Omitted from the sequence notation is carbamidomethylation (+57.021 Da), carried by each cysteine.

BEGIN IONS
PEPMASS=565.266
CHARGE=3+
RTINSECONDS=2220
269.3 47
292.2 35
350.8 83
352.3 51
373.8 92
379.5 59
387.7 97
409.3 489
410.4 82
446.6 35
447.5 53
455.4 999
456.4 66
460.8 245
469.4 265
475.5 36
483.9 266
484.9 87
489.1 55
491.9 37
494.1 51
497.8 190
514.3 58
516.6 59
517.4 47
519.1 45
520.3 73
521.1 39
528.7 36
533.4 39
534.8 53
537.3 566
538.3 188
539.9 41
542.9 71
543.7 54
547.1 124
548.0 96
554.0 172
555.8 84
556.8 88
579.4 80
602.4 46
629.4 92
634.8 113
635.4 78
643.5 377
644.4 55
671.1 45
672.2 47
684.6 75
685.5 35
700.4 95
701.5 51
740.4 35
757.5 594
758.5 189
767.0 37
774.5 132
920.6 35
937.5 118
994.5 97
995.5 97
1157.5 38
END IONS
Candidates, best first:
* YYR(+14.02)NYYGYQGYR(+14.02) (85%)
Modifications: methylation on R3 and methylation on R12 | Explained intensity: 51% | Bonds covered: 7 of 11 | Source protein: Heterogeneous nuclear ribonucleoprotein U-like protein 2 (HNRNPUL2, Q1KMD3) | Location: 736-747
Fragment matches: 352.3 y2 +YR(+14.02) | 409.3 y3 +G | 537.3 y4 +Q | 269.3 y4^2 | 700.4 y5 +Y | 350.8 y5^2 | 757.5 y6 +G | 684.6 y10^2 | 774.5 b5 | 387.7 b5^2 | 937.5 b6 +Y | 994.5 b7 +G | 497.8 b7^2 | 1157.5 b8 +Y | 579.4 b8^2 | 643.5 b9^2 +Q | 520.3 y4-NH3 | 740.4 y6-NH3 | 469.4 b6^2 or a3 | 410.4 y3 iso1 | 538.3 y4 iso1 | 701.5 y5 iso1 | 758.5 y6 iso1

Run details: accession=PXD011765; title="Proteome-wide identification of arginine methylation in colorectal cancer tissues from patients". Sampled organism(s): Homo sapiens. Recorded for this sample: material: colon tumour tissue, pooled from 10 patients; clinical group: colorectal cancer stage II and III. Enzyme: trypsin. Instrument: LTQ Orbitrap Velos, CID. Fragment masses are of low resolution, good to about 0.5 m/z.